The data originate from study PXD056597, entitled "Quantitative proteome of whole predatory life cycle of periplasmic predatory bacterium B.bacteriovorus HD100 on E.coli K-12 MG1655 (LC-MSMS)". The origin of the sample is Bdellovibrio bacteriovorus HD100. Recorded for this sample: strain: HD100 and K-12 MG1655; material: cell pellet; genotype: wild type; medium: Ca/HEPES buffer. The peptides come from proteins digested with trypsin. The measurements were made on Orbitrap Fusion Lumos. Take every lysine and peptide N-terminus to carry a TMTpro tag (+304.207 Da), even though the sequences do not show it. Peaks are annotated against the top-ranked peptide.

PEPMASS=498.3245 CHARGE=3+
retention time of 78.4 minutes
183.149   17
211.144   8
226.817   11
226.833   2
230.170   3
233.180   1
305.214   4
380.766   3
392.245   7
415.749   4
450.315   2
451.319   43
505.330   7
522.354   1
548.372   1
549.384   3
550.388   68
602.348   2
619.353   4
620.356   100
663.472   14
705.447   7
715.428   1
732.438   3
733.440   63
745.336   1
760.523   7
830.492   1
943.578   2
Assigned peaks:
mz,ion
620.36,b3
550.39,y2
733.44,b4
451.32,y1
183.15,LP-CO internal
663.47,y3
211.14,LP internal
760.52,y4
705.45,a4
392.25,b1
505.33,b2
305.21,tag ion
380.77,y4^2
602.35,b3-H2O
943.58,b6
830.49,b5
715.43,b4-H2O
Best candidate: SIDLPIVK
Estimated probability: 0.99
Modified residues: only the fixed ones; Chemical formula: C57[13C]14H123N11[15N]4O18; Theoretical neutral mass: 1491.9522 Da; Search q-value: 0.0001; Species: Bdellovibrio bacteriovorus; Neutral mass: 1491.952 Da